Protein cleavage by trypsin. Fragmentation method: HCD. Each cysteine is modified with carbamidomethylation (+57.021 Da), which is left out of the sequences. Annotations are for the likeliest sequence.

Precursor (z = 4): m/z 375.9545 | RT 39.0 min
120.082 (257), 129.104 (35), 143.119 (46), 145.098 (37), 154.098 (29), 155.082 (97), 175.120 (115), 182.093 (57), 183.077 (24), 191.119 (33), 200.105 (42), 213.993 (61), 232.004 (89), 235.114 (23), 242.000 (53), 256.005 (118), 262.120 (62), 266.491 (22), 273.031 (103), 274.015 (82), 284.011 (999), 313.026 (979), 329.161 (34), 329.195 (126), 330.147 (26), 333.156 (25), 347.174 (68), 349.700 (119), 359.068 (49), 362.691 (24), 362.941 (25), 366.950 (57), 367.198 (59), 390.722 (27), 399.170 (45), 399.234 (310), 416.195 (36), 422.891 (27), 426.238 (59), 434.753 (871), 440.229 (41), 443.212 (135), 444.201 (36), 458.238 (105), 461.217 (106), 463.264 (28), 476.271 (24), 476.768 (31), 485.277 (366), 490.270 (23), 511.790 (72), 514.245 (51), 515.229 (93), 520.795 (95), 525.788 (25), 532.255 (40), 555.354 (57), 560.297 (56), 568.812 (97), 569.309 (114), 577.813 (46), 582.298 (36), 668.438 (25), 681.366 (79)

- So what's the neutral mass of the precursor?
  1499.789 Da, i.e. (m/z − 1.00728) × 4.

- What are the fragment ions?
  y1 +R (175.120), y5^2 (349.700), y6^2 +V (399.234), y6^3 (266.491), y7^2 +A (434.753), y8^2 +T (485.277), y9^2 +A (520.795), y10^2 +N (577.813), b2 +QA (200.105), b3 +F (347.174), b4 +N (461.217), b5 +A (532.255), y4-17 (582.298), y5-17 (681.366), y6-17^2 (390.722), y7-17^2 (426.238), y8-18^2 (476.271), y8-17^2 (476.768), y9-18^2 (511.790), y10-18^2 (568.812), y10-17^2 (569.309), b2-18 (182.093), b2-17 (183.077), b3-18 (329.161), b3-17 (330.147), b5-18 (514.245), b5-17 (515.229), internal FN (262.120), internal AFN (333.156), imm F (120.082)

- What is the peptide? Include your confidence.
  #1 QAFNATAVVRHMR: 0.99

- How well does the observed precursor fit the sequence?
  The error is +7.3 ppm relative to the theoretical m/z of 375.9518.

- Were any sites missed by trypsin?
  Yes: after R10 (1 in all).

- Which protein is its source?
  Calcium/calmodulin-dependent protein kinase type 1 (CAMK1, Q14012), residues 305 to 317; number of other genes with the same peptide: 1.